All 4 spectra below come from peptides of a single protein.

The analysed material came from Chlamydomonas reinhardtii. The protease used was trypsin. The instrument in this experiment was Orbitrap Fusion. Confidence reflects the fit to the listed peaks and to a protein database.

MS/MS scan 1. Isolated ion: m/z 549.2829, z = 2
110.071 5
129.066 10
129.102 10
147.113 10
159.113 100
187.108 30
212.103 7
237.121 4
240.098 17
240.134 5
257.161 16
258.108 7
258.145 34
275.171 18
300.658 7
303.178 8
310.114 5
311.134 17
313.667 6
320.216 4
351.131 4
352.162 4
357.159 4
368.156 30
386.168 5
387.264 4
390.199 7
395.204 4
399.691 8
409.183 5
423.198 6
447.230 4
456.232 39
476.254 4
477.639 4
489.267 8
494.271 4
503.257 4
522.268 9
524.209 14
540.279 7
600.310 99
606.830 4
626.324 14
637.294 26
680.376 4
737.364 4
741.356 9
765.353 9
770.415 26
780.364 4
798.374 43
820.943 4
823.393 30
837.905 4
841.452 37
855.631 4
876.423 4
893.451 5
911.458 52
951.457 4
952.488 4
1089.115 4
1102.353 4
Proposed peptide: SVLGDHVDQK
Confidence: 0.99
Annotated peaks: 110.071: Imm-H | 129.102: y1-H2O | 147.113: y1 | 159.113: a2 | 187.108: b2 | 257.161: y2-H2O | 258.145: y2-NH3 | 275.171: y2 | 310.114: int. GDH | 313.667: y5 2+ | 352.162: int. DHV | 390.199: y3 | 399.691: y7 2+ | 409.183: int. GDHV | 423.198: int. LGDH | 447.230: y8-H2O 2+ | 456.232: y8 2+ | 489.267: y4 | 540.279: precursor-H2O 2+ | 626.324: y5 | 741.356: y6 | 780.364: y7-H2O | 798.374: y7 | 823.393: b8 | 893.451: y8-H2O | 911.458: y8 | 951.457: b9

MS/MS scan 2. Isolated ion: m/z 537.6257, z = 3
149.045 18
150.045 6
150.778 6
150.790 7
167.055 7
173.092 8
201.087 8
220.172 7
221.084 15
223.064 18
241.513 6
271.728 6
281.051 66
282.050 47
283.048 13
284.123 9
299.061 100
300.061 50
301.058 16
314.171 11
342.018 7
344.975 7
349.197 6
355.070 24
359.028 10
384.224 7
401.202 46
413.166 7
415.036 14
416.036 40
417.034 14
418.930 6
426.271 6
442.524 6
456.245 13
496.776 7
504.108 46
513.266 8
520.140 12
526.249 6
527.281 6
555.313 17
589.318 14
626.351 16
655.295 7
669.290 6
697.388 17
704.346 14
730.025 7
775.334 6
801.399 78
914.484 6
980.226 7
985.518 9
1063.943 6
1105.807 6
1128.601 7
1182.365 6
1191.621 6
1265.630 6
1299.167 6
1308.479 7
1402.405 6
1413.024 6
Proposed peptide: AELAAVAALPDAELEK
Confidence: 0.99
Annotated peaks: 173.092: a2 | 201.087: b2 | 284.123: int. PDA | 314.171: b3 | 401.202: y7 2+ | 413.166: int. PDAE | 456.245: b5 | 526.249: int. PDAEL | 555.313: b6 | 589.318: y5 | 626.351: b7 | 655.295: int. PDAELE | 697.388: b8 | 704.346: y6 | 801.399: y7 | 914.484: y8 | 985.518: y9

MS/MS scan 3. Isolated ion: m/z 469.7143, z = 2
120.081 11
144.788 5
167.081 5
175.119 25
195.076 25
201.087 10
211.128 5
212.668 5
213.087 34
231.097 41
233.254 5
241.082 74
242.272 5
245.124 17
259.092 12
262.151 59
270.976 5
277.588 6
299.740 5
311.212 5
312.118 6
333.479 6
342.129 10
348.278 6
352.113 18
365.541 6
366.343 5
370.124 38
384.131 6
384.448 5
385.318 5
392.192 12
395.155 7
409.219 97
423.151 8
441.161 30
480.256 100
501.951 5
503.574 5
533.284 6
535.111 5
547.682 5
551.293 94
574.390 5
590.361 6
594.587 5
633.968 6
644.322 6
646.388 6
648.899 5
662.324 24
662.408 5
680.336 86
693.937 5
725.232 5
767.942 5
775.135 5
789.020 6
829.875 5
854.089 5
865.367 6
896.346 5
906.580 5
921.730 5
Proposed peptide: EEEAAFSR
Confidence: 0.99
Annotated peaks: 120.081: Imm-F | 175.119: y1 | 201.087: int. EA | 231.097: a2 | 241.082: b2-H2O | 245.124: y2-NH3 | 259.092: b2 | 262.151: y2 | 370.124: b3-H2O | 392.192: y3-NH3 | 409.219: y3 | 441.161: b4-H2O | 480.256: y4 | 533.284: y5-H2O | 551.293: y5 | 662.324: y6-H2O | 680.336: y6

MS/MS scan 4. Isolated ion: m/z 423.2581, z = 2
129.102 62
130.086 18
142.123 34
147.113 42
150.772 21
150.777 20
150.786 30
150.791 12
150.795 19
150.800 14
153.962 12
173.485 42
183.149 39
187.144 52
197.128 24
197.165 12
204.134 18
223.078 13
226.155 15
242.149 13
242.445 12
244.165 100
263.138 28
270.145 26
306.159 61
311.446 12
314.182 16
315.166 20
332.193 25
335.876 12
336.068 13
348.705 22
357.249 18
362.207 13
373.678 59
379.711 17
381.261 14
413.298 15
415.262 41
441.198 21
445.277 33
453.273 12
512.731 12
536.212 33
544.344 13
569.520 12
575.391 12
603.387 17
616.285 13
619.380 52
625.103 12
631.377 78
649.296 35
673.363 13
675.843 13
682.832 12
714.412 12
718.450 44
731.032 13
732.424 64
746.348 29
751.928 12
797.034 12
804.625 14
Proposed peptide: ITSVLQGK
Confidence: 0.99
Annotated peaks: 129.102: y1-H2O | 130.086: y1-NH3 | 147.113: y1 | 187.144: a2 | 197.128: b2-H2O | 204.134: y2 | 314.182: y3-H2O | 315.166: y3-NH3 | 332.193: y3 | 445.277: y4 | 544.344: y5 | 631.377: y6 | 714.412: y7-H2O | 732.424: y7

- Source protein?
  Alanine--tRNA ligase (CHLRE_02g143200v5, A0A2K3E3Y9).

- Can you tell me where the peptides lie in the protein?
  ITSVLQGK (463-470), EEEAAFSR (593-600), SVLGDHVDQK (822-831), AELAAVAALPDAELEK (978-993).

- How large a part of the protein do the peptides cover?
  42 of 1164 amino acid residues (4%).